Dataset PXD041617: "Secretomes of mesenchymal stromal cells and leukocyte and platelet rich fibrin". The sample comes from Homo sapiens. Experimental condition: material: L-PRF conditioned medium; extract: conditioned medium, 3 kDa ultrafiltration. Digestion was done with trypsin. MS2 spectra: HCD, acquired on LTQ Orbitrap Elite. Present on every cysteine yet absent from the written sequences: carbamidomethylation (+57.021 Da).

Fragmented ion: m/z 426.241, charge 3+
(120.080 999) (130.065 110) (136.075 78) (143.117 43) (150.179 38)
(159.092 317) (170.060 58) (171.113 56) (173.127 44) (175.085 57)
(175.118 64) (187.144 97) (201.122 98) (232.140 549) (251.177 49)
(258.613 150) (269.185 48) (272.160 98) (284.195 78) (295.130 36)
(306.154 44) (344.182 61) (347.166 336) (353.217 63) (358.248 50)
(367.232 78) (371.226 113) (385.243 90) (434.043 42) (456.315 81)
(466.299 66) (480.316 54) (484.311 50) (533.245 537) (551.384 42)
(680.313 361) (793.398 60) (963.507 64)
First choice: VTIGLLFWDGR
Posterior probability: 99%
Chemical formula: C61H93N15O15 | Theoretical neutral mass: 1275.6976 Da | Matched intensity: 82% | Backbone bonds with an ion: 9 of 10 | Taxon: Homo sapiens
Peak labels: 120.080 = immonium F; 143.117 = internal IG-CO; 159.092 = immonium W; 171.113 = internal IG; 173.127 = a2; 175.118 = y1; 201.122 = b2; 232.140 = y2; 258.613 = y4-NH3++; 272.160 = internal TIG; 284.195 = internal IGL; 347.166 = y3; 353.217 = b4-H2O; 371.226 = b4; 385.243 = internal TIGL; 456.315 = a5; 466.299 = b5-H2O; 484.311 = b5; 533.245 = y4; 680.313 = y5; 793.398 = y6; 963.507 = y8